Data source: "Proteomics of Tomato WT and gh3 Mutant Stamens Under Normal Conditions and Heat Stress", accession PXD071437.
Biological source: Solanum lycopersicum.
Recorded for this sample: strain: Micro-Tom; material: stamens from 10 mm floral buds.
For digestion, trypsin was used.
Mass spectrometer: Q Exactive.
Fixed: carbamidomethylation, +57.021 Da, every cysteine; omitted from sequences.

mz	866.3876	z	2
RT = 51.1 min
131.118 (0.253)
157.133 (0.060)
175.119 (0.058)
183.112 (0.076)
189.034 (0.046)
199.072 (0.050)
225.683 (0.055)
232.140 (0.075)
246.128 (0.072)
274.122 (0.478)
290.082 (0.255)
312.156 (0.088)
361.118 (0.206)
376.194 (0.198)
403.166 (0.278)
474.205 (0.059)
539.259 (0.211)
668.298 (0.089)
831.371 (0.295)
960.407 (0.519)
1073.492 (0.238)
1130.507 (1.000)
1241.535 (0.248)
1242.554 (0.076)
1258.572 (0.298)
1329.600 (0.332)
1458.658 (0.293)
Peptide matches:
* LCEAQGIEYEYGSGR 0.99
Formula: C73H110N20O27S | Precursor mass error: +2.1 ppm | Intensity explained: 88% | Protein match: RmlD-like substrate binding domain-containing protein (LOC101249670, A0A3Q7HT77) | Position in protein: 32-46 | Species: Solanum lycopersicum | Residues the ladder does not order: L1-C2, G12-S13
Matched peaks:
y10: 1130.507
y8: 960.407
b2: 274.122
y12: 1329.600
y11: 1258.572
y7: 831.371
y13: 1458.658
b3: 403.166
internal-CE: 290.082
y11-17: 1241.535
y9: 1073.492
y5: 539.259
internal-CEA: 361.118
y4: 376.194
y6: 668.298
y2: 232.140
a2: 246.128
b4: 474.205
y1: 175.119